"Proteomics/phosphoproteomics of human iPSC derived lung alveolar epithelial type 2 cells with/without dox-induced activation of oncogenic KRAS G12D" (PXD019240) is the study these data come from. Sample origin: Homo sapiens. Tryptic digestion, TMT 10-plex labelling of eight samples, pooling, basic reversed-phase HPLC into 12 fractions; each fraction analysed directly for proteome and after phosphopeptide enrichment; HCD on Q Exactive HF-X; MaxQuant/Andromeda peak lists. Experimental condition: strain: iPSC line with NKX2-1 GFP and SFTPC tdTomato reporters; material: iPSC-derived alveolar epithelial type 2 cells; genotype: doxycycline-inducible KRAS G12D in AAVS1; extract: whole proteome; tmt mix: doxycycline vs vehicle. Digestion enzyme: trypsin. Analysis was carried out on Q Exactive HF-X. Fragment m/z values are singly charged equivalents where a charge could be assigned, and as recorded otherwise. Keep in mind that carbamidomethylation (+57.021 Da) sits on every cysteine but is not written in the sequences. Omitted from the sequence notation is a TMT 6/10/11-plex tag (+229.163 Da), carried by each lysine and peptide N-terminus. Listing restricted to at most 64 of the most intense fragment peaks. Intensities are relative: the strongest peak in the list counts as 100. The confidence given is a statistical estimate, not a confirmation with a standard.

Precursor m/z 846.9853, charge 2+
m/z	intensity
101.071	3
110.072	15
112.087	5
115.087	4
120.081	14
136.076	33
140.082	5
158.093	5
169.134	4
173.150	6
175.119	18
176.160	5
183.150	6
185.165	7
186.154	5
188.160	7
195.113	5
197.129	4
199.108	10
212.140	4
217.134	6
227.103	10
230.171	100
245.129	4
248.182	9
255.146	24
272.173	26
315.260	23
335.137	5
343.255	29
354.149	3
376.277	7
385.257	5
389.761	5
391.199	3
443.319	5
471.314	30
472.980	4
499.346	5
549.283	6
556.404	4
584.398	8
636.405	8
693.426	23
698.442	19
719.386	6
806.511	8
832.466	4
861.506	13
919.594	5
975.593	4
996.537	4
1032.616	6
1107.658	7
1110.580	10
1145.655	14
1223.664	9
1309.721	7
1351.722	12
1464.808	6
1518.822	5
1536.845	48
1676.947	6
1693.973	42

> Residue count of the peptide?
Length: 12 residues.

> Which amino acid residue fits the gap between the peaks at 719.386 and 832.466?
The gap comes to 113.080. The residue that fits is leucine or isoleucine (L/I), residue mass 113.084.

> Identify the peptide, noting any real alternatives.
LQLNYLGNYIPR
Confidence: 99%

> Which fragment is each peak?
immonium Q (101.071), immonium R-NH3 (112.087), immonium Y (136.076), y1-NH3 (158.093), y1 (175.119), cleaved tag (230.171), y2-NH3 (255.146), y2 (272.173), a1 (315.260), int GNY (335.137), b1 (343.255), y3 (385.257), int LNY (391.199), a2 (443.319), b2 (471.314), a3 (556.404), b3 (584.398), b4 (698.442), y6 (719.386), y7 (832.466), b5 (861.506), b8 (1145.655)

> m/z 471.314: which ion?
Ion b2 is the peak at m/z 471.314: the first 2 residues (LQ), charge 1+.

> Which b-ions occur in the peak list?
b1, b2, b3, b4, b5 and b8.

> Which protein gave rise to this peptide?
Procollagen-lysine,2-oxoglutarate 5-dioxygenase 1 (PLOD1, Q02809), residues 248 to 259.

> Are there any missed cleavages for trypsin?
No missed cleavages.